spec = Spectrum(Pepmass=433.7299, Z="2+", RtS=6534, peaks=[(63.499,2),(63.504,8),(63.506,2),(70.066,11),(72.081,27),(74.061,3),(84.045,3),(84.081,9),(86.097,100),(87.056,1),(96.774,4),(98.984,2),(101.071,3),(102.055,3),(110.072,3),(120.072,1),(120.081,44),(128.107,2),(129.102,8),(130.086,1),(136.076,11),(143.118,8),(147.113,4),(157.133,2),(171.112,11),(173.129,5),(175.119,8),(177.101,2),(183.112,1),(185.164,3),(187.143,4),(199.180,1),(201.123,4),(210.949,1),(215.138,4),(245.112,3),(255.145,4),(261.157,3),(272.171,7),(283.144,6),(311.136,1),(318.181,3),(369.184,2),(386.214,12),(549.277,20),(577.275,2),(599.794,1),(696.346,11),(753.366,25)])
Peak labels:
immonium P 70.066
immonium L/I 86.097
immonium N 87.056
immonium F 120.081
immonium Y 136.076
a2 143.118
b2 171.112
y1 175.119
y2-NH3 255.145
y2 272.171
int. FY-CO 283.144
int. FY 311.136
b3 318.181
y3-NH3 369.184
y3 386.214
y4 549.277
b5-H2O 577.275
y5 696.346
y6 753.366
Best match: LGFYNPR 99%
Molecular formula: C41H59N11O10; Theoretical neutral mass: 865.4446 Da; Bonds covered: 6 of 6; Precursor neutral mass: 865.445 Da; Specificity: one end was not made by the enzyme; Order not shown by the fragments: none

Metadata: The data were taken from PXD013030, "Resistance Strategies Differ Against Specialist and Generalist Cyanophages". The sample: organism: Synechococcus; treatment: cyanophage infection. Protease for the digest: trypsin. Instrument = Q Exactive; fragmentation = HCD.